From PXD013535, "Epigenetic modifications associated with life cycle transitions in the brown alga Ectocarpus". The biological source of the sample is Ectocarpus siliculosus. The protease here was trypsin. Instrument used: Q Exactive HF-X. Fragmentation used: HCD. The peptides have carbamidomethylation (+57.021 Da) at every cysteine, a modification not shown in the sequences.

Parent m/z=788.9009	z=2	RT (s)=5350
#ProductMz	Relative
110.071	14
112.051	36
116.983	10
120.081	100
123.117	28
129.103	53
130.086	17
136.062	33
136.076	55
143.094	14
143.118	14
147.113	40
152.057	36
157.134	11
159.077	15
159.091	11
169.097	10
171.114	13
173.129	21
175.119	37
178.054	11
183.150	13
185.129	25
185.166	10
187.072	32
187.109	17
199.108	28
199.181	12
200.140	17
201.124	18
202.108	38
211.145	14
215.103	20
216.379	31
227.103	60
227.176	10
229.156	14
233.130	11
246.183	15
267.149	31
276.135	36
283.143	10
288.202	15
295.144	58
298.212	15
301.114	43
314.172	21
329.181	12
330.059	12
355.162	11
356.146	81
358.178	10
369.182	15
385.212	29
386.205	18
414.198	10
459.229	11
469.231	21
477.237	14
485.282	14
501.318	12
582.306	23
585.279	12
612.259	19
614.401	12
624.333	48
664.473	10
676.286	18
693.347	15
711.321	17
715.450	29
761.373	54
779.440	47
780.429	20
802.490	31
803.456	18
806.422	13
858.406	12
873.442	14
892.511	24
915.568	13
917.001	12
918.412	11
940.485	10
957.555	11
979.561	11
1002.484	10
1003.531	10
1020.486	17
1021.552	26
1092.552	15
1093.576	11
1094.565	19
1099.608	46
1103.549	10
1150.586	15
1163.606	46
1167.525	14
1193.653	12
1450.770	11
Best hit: GENLPLM(ox)IFANWR (prob. 0.99)
PTMs: oxidation on M7
Mass error: +0.3 ppm
Share of listed intensity explained: 21%
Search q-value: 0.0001
Protein's organism: Ectocarpus siliculosus
Precursor neutral mass: 1575.787 Da
Residues whose order the peaks leave open: G1-E2, P5-L6, M7-I8, F9-W12
Explained peaks: 120.081 = immonium F, 159.077 = a2, 159.091 = immonium W, 175.119 = y1, 187.072 = b2, 301.114 = b3, 386.205 = a4, 414.198 = b4, 477.237 = y7²⁺, 582.306 = y9²⁺, 624.333 = b6, 693.347 = y5, 1099.608 = y9-CH4SO, 1163.606 = y9